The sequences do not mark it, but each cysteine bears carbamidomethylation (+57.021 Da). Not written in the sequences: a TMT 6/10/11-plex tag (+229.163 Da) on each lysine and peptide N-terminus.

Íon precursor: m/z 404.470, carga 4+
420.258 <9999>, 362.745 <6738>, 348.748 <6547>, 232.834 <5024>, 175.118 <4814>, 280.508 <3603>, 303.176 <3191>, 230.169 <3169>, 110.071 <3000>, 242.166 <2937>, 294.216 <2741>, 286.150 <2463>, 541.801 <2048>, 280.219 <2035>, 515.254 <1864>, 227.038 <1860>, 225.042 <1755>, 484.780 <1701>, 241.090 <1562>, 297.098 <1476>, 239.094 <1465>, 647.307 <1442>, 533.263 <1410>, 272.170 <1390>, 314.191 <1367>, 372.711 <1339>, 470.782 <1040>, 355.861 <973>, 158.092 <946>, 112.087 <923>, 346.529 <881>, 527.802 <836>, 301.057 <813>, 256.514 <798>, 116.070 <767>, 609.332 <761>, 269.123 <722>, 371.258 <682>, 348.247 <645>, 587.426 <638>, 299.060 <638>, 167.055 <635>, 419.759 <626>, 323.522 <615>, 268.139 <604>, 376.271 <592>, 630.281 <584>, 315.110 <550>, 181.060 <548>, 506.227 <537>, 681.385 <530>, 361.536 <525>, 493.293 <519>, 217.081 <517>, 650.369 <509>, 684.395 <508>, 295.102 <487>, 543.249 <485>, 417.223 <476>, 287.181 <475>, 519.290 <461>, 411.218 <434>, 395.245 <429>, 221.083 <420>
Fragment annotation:
  175.118 y1+ +R
  303.176 y2+ +Q
  533.263 y4+ +ET
  647.307 y5+ +N
  587.426 b1+ +K
  294.216 b1++
  362.745 b2++ +H
  242.166 b2+++
  420.258 b3++ +D
  280.508 b3+++
  484.780 b4++ +E
  323.522 b4+++
  541.801 b5++ +N
  361.536 b5+++
  158.092 y1-NH3+
  286.150 y2-NH3+
  515.254 y4-H2O+
  630.281 y5-NH3+
  110.071 imm(H)
  112.087 imm(R-NH3)
  230.169 whole tag
First choice: KHDENETQR
P(correct): 99%
Mods: only the fixed ones; Molecular formula: C61[13C]8H113N19[15N]2O23; Calculated mass: 1613.8527 Da; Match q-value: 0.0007; Protein: AAA+ ATPase domain-containing protein (CHLRE_14g627576v5, A0A2K3CYE9); Observed mass: 1613.851 Da; Order not shown by the fragments: E6-T7

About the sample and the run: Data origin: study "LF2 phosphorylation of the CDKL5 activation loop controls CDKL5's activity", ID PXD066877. The sample under study is from Chlamydomonas reinhardtii. The sample: method: TMT 6-plex, Q Exactive Plus. Protein cleavage by trypsin. Tandem mass spectra were obtained by HCD.